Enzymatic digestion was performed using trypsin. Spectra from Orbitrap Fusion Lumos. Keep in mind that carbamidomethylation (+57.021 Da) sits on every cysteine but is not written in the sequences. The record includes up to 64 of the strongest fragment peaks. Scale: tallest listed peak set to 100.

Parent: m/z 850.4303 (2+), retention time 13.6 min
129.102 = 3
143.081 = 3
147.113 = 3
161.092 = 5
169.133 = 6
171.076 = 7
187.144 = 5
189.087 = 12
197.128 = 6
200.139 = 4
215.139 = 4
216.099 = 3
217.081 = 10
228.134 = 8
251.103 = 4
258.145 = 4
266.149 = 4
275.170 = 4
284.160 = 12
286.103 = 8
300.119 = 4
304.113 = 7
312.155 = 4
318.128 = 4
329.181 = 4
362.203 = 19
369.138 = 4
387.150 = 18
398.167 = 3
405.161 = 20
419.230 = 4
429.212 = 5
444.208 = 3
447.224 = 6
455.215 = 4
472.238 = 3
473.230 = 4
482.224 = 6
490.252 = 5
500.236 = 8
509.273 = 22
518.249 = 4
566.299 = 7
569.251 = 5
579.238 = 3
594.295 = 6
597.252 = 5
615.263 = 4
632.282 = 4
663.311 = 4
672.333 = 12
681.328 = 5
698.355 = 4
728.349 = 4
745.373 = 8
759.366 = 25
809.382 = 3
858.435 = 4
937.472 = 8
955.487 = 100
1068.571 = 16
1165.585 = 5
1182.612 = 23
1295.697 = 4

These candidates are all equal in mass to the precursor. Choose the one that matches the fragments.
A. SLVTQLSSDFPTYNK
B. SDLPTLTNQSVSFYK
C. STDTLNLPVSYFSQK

C = STDTLNLPVSYFSQK. The matched b and y ions number 1 for A, 2 for B and 17 for C.

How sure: firm, 99%
Interpreted peaks: 129.102 [y1-H2O+], 147.113 [y1+], 161.092 [a2+], 169.133 [internal-PV-CO], 171.076 [b2-H2O+], 187.144 [internal-TL-CO], 189.087 [b2+], 197.128 [internal-PV], 200.139 [internal-LN-CO], 215.139 [internal-TL], 216.099 [internal-SQ], 217.081 [internal-TD], 228.134 [internal-LN], 251.103 [internal-SY], 258.145 [y2-NH3+], 266.149 [internal-PVS-H2O], 275.170 [y2+], 284.160 [internal-PVS], 286.103 [b3-H2O+], 300.119 [internal-TDT-H2O], 304.113 [b3+], 318.128 [internal-TDT], 329.181 [internal-TLN], 362.203 [y3+], 387.150 [b4-H2O+], 405.161 [b4+], 444.208 [internal-DTLN], 447.224 [internal-PVSY], 490.252 [a5+], 500.236 [b5-H2O+], 509.273 [y4+], 518.249 [b5+], 594.295 [internal-PVSYF], 615.263 [b6-NH3+], 632.282 [b6+], 672.333 [y5+], 728.349 [b7-NH3+], 745.373 [b7+], 759.366 [y6+], 858.435 [y7+], 937.472 [y8-H2O+], 955.487 [y8+], 1068.571 [y9+], 1165.585 [y10-NH3+], 1182.612 [y10+], 1295.697 [y11+]